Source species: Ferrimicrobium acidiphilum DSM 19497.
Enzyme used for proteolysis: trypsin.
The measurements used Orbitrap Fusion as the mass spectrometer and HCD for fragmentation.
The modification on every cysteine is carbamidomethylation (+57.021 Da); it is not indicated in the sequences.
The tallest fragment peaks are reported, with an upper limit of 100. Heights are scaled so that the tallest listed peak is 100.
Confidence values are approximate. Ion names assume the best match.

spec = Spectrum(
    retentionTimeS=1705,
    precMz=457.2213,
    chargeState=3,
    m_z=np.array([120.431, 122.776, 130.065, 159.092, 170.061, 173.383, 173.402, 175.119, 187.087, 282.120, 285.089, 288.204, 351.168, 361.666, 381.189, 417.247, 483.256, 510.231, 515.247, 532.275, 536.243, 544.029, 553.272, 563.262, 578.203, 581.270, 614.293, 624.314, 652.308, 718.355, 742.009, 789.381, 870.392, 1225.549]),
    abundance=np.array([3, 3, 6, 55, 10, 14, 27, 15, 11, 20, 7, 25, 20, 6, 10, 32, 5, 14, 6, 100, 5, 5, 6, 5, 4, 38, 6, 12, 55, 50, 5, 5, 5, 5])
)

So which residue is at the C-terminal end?
Arginine (R).

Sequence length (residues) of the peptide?
A total of 12 residues.

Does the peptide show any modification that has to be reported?
No reportable modification.

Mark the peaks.
y1 +R	175.119
y2 +L	288.204
y3 +E	417.247
y4 +D	532.275
y5 +W	718.355
b3 +SGH	282.120
b4 +V	381.189
b5 +E	510.231
b6 +A	581.270
b7 +A	652.308
y4-NH3	515.247
y5-NH3 2+	351.168
b6-H2O	563.262
a6	553.272
a7	624.314
immonium W	159.092

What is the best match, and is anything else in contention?
SGHVEAAWDELR
ID confidence: 99%

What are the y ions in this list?
y1, y2, y3, y4 and y5.

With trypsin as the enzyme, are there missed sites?
None were missed.

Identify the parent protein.
Ribbon-helix-helix protein CopG domain-containing protein (FEAC_25430, A0A0D8FRE8), residues 43 to 54.